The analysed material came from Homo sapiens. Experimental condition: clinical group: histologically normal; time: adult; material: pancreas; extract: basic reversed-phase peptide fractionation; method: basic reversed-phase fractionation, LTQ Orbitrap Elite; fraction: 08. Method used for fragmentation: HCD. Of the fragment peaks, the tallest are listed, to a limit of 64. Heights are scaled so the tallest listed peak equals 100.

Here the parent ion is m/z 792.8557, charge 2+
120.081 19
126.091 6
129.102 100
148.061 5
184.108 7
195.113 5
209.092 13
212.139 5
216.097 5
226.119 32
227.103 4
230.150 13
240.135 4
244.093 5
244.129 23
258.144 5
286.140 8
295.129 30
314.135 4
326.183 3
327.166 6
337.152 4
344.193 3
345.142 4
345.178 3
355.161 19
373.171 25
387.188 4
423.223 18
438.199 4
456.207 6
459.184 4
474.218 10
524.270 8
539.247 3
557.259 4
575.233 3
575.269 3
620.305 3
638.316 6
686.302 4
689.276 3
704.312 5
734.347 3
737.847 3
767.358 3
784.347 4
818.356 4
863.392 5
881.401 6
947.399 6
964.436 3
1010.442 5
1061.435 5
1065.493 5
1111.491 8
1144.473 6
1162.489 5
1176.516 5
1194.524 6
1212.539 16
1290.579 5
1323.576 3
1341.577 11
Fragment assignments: [(148.061, "y1 +E"), (295.129, "y2 +F"), (423.223, "y3 +K"), (524.270, "y4 +T"), (638.316, "y5 +N"), (767.358, "y6 +E"), (881.401, "y7 +N"), (1010.442, "y8 +E"), (1111.491, "y9 +T"), (1212.539, "y10 +T"), (1341.577, "y11 +E"), (244.129, "b2 +DK"), (373.171, "b3 +E"), (474.218, "b4 +T"), (575.269, "b5 +T"), (704.312, "b6 +E"), (818.356, "b7 +N"), (947.399, "b8 +E"), (1061.435, "b9 +N"), (1162.489, "b10 +T"), (1290.579, "b11 +K"), (620.305, "y5-H2O"), (863.392, "y7-H2O"), (1194.524, "y10-H2O"), (1323.576, "y11-H2O"), (226.119, "b2-H2O"), (227.103, "b2-NH3"), (355.161, "b3-H2O"), (456.207, "b4-H2O"), (557.259, "b5-H2O"), (686.302, "b6-H2O"), (1144.473, "b10-H2O"), (345.178, "a3"), (784.347, "p-NH3++"), (212.139, "TK-H2O internal"), (216.097, "NT internal"), (230.150, "TK internal"), (240.135, "KE-H2O internal"), (244.093, "EN internal"), (258.144, "KE internal"), (326.183, "NTK-H2O internal"), (344.193, "NTK internal"), (345.142, "TEN internal"), (459.184, "NENT internal"), (120.081, "Imm-F")]
Peptide: DKETTENENTKFE (confidence 99%)
Modified residues: none
Source protein: Secretogranin-1 (CHGB, P05060)
Taxon: Homo sapiens
Measured neutral mass: 1583.697 Da